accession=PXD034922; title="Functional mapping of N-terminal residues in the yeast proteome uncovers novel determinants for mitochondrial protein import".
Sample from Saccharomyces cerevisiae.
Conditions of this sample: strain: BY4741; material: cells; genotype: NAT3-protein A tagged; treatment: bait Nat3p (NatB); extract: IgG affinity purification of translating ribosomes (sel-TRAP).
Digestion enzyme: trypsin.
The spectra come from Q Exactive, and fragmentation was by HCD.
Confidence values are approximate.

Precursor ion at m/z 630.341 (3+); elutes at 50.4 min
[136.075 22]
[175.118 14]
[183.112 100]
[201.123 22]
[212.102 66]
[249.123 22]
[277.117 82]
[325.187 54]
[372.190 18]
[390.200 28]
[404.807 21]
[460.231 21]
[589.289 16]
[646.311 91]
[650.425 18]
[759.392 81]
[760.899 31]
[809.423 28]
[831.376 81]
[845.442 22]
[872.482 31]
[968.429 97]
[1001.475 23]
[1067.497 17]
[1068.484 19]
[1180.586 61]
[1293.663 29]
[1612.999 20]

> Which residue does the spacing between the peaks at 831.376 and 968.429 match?
Between the peaks lies a gap of 137.053, matching histidine (H), for which the residue mass is 137.059.

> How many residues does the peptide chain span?
18 amino acid residues.

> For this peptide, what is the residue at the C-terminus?
It is arginine (R).

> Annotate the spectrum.
183.112 b(2)-H2O, 968.429 y(9), 831.376 y(8), 212.102 int(PN), 1180.586 y(11), 325.187 int(PNI), 760.899 y(14)^2+, 1293.663 y(12), 809.423 y(15)^2+, 201.123 b(2), 460.231 y(4), 1067.497 y(10), 175.118 y(1)

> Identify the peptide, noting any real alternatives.
ISAPNIILVHGEANPMGR
Assignment confidence: almost certain, 99%
Also possible: none in contention

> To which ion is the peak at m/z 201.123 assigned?
m/z 201.123 corresponds to b(2), i.e. the first 2 residues (IS), charge 1+.